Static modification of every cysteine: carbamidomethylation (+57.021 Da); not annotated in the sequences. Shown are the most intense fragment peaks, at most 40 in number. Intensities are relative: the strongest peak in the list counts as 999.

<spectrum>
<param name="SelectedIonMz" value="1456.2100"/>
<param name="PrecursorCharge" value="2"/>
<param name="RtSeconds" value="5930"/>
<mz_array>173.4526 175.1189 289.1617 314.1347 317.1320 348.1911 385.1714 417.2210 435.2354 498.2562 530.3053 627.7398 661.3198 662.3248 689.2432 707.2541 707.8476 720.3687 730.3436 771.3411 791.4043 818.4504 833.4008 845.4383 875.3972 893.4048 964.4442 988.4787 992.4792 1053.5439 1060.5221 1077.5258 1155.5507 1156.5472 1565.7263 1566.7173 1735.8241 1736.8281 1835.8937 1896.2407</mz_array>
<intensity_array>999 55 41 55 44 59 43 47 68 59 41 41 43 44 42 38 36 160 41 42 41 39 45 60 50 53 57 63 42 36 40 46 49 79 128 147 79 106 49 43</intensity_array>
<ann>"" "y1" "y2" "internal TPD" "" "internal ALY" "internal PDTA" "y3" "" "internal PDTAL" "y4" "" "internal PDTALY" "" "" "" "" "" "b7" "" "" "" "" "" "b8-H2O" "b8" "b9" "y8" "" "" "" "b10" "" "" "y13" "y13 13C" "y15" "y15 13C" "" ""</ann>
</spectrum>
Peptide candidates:
#1 MTPDTALYALVGIGYEDLSNEQLQNR (0.90)
Mods: none; Chemical formula: C126H199N33O44S; Error: -0.5 ppm; Share of listed intensity explained: 37%; Protein match: Outer membrane peptidoglycan-binding protein (SMUL_2633, A0AA86ANZ5); Residues: 98-123; Organism: Sulfurospirillum multivorans; Observed mass: 2910.405 Da

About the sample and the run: The study covers Sulfurospirillum multivorans and Sulfurospirillum cavolei NBRC 109482. Conditions of this sample: material: cells; extract: crude extract, short SDS gel cleanup. Protease used: trypsin. Spectra were recorded on Orbitrap Fusion using HCD fragmentation.